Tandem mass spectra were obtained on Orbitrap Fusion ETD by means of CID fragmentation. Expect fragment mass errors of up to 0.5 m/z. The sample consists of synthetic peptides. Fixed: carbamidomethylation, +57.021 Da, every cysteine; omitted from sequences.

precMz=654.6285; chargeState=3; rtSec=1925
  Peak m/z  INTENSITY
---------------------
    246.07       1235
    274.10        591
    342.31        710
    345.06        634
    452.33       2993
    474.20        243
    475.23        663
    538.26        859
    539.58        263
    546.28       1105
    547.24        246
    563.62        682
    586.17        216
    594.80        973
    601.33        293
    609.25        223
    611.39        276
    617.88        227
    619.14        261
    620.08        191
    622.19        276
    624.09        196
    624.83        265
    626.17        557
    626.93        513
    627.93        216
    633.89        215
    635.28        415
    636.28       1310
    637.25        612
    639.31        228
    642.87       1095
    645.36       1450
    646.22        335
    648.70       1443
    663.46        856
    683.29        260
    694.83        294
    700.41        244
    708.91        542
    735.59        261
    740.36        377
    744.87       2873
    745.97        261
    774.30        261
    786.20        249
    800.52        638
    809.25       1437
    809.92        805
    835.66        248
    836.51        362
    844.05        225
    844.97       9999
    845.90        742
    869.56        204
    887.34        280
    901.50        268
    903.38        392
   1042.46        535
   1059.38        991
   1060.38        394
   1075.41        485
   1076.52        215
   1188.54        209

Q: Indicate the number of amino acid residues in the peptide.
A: Residue count: 16.

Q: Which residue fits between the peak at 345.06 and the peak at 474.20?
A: gap=129.14; residue=glutamate (E); residue mass=129.04

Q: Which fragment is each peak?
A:
m/z 246.07: a2
m/z 274.10: b2
m/z 345.06: b3
m/z 452.33: y7²⁺
m/z 474.20: b4
m/z 475.23: y3
m/z 538.26: y9²⁺
m/z 546.28: y4
m/z 547.24: y4 isotope
m/z 594.80: y10²⁺
m/z 609.25: a5
m/z 648.70: precursor-H2O³⁺
m/z 663.46: y11²⁺
m/z 683.29: y5
m/z 708.91: b12²⁺
m/z 740.36: y6
m/z 744.87: y12²⁺
m/z 774.30: b6
m/z 809.25: y13²⁺
m/z 844.97: y14²⁺
m/z 887.34: b7
m/z 901.50: y15²⁺
m/z 903.38: y7
m/z 1059.38: b9
m/z 1060.38: b9 isotope
m/z 1075.41: y9
m/z 1076.52: y9 isotope
m/z 1188.54: y10

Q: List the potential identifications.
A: CLAEYHLGDYGHAWNR
Confidence: confident

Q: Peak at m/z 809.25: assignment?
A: m/z 809.25 represents y13²⁺, namely the last 13 residues (EYHLGDYGHAWNR), charge 2+.

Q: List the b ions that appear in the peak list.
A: b2, b3, b4, b6, b7, b9 and b12.

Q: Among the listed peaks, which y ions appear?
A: y3, y4, y5, y6, y7, y9, y10, y11, y12, y13, y14 and y15.